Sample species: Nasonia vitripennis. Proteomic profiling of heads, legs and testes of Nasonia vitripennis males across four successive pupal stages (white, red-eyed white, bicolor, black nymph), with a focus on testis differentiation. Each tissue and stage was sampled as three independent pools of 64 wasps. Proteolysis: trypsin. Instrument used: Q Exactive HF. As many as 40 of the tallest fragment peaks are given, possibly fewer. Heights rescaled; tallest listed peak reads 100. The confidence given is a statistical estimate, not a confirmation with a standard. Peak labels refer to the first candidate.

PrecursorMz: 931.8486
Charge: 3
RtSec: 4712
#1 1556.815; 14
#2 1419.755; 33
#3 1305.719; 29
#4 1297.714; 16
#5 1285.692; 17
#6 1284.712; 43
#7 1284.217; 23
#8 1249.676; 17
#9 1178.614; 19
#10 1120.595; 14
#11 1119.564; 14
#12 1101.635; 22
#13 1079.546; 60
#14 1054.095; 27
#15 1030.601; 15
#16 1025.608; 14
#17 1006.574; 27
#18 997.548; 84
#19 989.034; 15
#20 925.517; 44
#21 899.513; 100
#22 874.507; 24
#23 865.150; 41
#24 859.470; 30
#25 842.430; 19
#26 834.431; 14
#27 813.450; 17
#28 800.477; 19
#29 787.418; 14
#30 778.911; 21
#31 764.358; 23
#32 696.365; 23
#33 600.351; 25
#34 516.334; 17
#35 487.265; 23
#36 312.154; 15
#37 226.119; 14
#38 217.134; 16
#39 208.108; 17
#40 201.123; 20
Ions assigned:
874.507 y8
1101.635 y10 +NL
1305.719 y12 +GF
1419.755 y13 +N
1556.815 y14 +H
778.911 y14++
997.548 y18++
1054.095 y19++ +L
865.150 y23+++
201.123 b2 +IS
800.477 b7
834.431 y15-NH3++
989.034 y18-NH3++
487.265 internal-PFNK
600.351 internal-PFNKL
Proposed peptide: ISPFNKLPVIQHNGFNLTESVAIVR
Confidence: probable, 90%
Mods: none
Elemental formula: C128H205N35O35
Calculated monoisotopic mass: 2792.5337 Da
Explained intensity: 40%
Taxon: Nasonia vitripennis
Neutral mass: 2792.524 Da
Stretches of unproven order: I1-S2, P3-K6, P8-Q11, G14-F15, N16-L17, T18-R25